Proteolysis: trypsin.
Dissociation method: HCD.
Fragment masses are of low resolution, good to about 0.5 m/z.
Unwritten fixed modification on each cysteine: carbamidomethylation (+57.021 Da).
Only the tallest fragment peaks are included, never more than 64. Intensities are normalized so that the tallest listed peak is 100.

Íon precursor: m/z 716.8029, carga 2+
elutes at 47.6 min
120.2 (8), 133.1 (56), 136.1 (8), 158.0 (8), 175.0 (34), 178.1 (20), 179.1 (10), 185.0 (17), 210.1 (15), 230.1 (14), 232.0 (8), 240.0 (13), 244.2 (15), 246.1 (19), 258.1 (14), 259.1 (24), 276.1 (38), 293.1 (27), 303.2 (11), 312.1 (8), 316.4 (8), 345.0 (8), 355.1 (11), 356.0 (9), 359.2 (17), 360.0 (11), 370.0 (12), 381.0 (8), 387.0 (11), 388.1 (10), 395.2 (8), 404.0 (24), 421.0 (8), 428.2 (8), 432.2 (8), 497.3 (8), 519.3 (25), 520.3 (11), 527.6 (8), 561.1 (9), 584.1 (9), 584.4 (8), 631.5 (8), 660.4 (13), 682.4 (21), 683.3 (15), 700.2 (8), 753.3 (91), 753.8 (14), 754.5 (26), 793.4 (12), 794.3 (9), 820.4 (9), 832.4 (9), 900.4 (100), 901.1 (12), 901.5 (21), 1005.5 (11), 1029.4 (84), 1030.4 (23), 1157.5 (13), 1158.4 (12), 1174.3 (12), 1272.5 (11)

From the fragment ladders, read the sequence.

Neutral precursor mass: 1431.591 Da, from m/z 716.8029 at charge 2+.

The y-ion series, read from the C-terminus, with a start of 19.018 (water plus a proton):
y1 175.0: +156.0 = R
y2 246.1: +71.1 = A
y3 359.2: +113.1 = L/I
y4 519.3: +160.1 = C(+57.02)
y5 682.4: +163.1 = Y
y6 753.3: +70.9 = A
y7 900.4: +147.1 = F
y8 1029.4: +129.0 = E
y9 1157.5: +128.1 = K/Q
y10 1272.5: +115.0 = D
From the last y ion up to MH+: 160.1 = C(+57.02)

b series read N-terminus first; origin at a proton (1.007):
b2 276.1: +275.1 = a gap that may be C(+57.02) + D, or F + K/Q, or K/Q + M(+15.99) (this step gives no order)
b3 404.0: +127.9 = K/Q

The assignment is CDQEFAYCLAR, and calculation gives its mass as 1431.591 Da. The mass differences alone cannot distinguish L from I or K from Q.

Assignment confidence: 99%
Annotation: 175.0 [y1], 246.1 [y2], 359.2 [y3], 519.3 [y4], 682.4 [y5], 753.3 [y6], 900.4 [y7], 1029.4 [y8], 1157.5 [y9], 1272.5 [y10], 276.1 [b2], 404.0 [b3], 158.0 [y1-NH3], 387.0 [b3-NH3], 133.1 [a1], 120.2 [Imm-F], 136.1 [Imm-Y], 520.3 [y4 iso1], 1030.4 [y8 iso1], 1158.4 [y9 iso1]